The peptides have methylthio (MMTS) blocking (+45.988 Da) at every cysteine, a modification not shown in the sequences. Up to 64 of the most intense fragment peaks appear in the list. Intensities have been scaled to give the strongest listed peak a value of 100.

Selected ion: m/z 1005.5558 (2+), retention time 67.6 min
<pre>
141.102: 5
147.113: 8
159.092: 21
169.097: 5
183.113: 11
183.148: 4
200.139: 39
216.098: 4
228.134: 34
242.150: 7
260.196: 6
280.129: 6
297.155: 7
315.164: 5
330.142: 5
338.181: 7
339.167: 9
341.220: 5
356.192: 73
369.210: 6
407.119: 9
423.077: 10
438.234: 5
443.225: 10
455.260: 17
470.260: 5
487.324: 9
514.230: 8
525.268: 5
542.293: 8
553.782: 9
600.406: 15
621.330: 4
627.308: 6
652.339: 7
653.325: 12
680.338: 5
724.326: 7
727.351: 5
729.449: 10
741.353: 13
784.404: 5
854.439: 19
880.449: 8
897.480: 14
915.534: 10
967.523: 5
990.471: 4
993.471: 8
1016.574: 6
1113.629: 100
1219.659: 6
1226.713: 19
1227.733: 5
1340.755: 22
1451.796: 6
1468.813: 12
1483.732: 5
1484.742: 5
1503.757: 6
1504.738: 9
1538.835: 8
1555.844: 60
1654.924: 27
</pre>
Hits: {"NLQVSQNLPTWELNIIK": "near certain, 99%"}
Modifications: none
Molecular formula: C91H148N24O27
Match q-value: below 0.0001
Measured neutral mass: 2009.097 Da
Order taken from the database: N1-L2, N14-I15
Explained peaks:
<pre>
141.102: 5 = unassigned
147.113: 8 = y1
159.092: 21 = imm. W
169.097: 5 = unassigned
183.113: 11 = unassigned
183.148: 4 = unassigned
200.139: 39 = a2
216.098: 4 = internal SQ
228.134: 34 = b2
242.150: 7 = internal LQ
260.196: 6 = y2
280.129: 6 = unassigned
297.155: 7 = internal QVS-18
315.164: 5 = internal QVS
330.142: 5 = internal SQN
338.181: 7 = b3-18
339.167: 9 = b3-17
341.220: 5 = internal LQV
356.192: 73 = b3
369.210: 6 = unassigned
407.119: 9 = unassigned
423.077: 10 = unassigned
438.234: 5 = b4-17
443.225: 10 = internal QVSQ
455.260: 17 = b4
470.260: 5 = internal ELNI
487.324: 9 = y4
514.230: 8 = internal PTWE
525.268: 5 = b5-17
542.293: 8 = b5
553.782: 9 = unassigned
600.406: 15 = y5
621.330: 4 = unassigned
627.308: 6 = unassigned
652.339: 7 = b6-18
653.325: 12 = b6-17
680.338: 5 = unassigned
724.326: 7 = unassigned
727.351: 5 = unassigned
729.449: 10 = y6
741.353: 13 = internal PTWELN
784.404: 5 = unassigned
854.439: 19 = unassigned
880.449: 8 = b8-17
897.480: 14 = b8
915.534: 10 = y7
967.523: 5 = unassigned
990.471: 4 = unassigned
993.471: 8 = unassigned
1016.574: 6 = y8
1113.629: 100 = y9
1219.659: 6 = unassigned
1226.713: 19 = y10
1227.733: 5 = unassigned
1340.755: 22 = y11
1451.796: 6 = y12-17
1468.813: 12 = y12
1483.732: 5 = unassigned
1484.742: 5 = unassigned
1503.757: 6 = unassigned
1504.738: 9 = unassigned
1538.835: 8 = unassigned
1555.844: 60 = y13
1654.924: 27 = y14
</pre>

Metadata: The sample material stems from Diaphorina citri. Whole psyllids cryoground, TCA/acetone precipitation, urea/TEAB resuspension, DTT reduction, MMTS alkylation, trypsin digestion, MCX SPE cleanup; LC-MS/MS on a Q Exactive. Proteins were subjected to digestion with trypsin. Measurements were performed with Q Exactive as the instrument.